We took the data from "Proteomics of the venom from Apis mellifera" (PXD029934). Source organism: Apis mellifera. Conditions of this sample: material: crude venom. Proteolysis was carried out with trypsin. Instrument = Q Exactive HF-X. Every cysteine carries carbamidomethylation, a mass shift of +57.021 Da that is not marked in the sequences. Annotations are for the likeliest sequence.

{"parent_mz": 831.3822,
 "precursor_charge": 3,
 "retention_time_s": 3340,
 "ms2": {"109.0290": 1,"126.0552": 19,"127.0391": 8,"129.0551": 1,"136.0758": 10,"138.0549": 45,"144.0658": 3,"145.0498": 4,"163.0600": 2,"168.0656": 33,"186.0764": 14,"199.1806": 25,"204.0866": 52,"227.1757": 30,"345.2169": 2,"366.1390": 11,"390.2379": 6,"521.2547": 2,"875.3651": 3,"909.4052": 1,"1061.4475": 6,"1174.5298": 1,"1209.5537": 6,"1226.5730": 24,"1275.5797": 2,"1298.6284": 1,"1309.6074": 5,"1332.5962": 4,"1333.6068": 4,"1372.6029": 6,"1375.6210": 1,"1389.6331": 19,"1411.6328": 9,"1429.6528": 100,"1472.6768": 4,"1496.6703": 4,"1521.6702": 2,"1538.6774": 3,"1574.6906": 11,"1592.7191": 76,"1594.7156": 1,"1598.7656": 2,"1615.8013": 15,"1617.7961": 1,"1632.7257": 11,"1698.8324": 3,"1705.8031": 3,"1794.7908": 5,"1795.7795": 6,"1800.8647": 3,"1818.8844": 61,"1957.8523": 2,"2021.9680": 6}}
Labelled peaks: 1818.8844 is Y1; 204.0866 is HexNAc; 138.0549 is HexNAc fragment; 168.0656 is HexNAc-2H2O; 227.1757 is b2; 199.1806 is a2; 1226.5730 is y11; 1389.6331 is y12; 1615.8013 is Y0; 186.0764 is HexNAc-H2O; 366.1390 is HexHexNAc; 136.0758 is immonium Y; 1372.6029 is y12-NH3; 1209.5537 is y11-NH3; 2021.9680 is Y2; 390.2379 is b3; 144.0658 is HexNAc fragment; 1298.6284 is b11
Best match: IIYPGTLWCGHGNK plus an N-glycan near 876 Da; its composition is open
How sure: 0.90
Runners-up: none found